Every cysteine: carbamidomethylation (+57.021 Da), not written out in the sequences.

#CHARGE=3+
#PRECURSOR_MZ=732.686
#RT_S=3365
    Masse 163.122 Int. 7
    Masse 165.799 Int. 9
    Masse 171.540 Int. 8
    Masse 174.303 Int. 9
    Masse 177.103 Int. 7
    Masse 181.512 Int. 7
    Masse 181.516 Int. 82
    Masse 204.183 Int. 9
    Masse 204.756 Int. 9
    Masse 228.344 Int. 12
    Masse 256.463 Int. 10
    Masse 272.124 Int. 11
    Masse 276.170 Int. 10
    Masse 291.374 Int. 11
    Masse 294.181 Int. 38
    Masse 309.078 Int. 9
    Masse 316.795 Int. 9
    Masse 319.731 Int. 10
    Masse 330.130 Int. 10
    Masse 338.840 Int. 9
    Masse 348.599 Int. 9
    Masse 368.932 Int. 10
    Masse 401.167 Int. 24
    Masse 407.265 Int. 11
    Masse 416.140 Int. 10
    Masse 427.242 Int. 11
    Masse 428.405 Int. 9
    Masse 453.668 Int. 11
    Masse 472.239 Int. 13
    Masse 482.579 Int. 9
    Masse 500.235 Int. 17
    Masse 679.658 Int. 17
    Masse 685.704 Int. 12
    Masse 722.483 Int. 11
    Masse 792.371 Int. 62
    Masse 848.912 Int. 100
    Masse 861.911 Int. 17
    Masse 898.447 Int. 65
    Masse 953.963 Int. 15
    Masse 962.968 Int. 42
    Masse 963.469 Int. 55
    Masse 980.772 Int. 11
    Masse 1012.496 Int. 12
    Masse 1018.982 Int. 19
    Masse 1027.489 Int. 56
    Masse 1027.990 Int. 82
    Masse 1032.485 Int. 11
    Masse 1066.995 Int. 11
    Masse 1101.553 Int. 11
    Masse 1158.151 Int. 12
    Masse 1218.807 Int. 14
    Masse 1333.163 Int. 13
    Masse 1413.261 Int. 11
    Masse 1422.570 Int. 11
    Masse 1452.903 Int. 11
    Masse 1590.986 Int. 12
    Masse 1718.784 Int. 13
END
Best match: AAEEVIARDNDEDDFVLFK (prob. 90%)
Calculated monoisotopic mass: 2195.0382 Da; Intensity explained: 57%; Bond coverage: 8 of 18; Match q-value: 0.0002; Neutral mass: 2195.036 Da
Annotated peaks:
b3	272.124
y2-18	276.170
y2	294.181
AEE internal	330.130
b4	401.167
y3	407.265
a5	472.239
b5	500.235
y13^2+	792.371
y14^2+	848.912
y15^2+	898.447
y16-18^2+	953.963
y16^2+	962.968
y16^2+ iso1	963.469
y8	1012.496
y17-17^2+	1018.982
y17^2+	1027.489
y17^2+ iso1	1027.990

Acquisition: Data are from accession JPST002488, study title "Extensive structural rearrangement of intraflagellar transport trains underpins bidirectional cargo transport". The sample originates from Chlamydomonas reinhardtii. Conditions of this sample: strain: CC-4422 (dhc1b-3, mt+); genotype: dhc1b-3 temperature-sensitive dynein-2 heavy chain mutant; material: cilia; treatment: 34 °C for 10 hours, in situ DSSO cross-linking; medium: Tris-acetate-phosphate (TAP); extract: DSSO cross-linked peptides, size exclusion chromatography fraction; fraction: SEC C4. Cleaved with trypsin. The peptides were measured on Orbitrap Eclipse.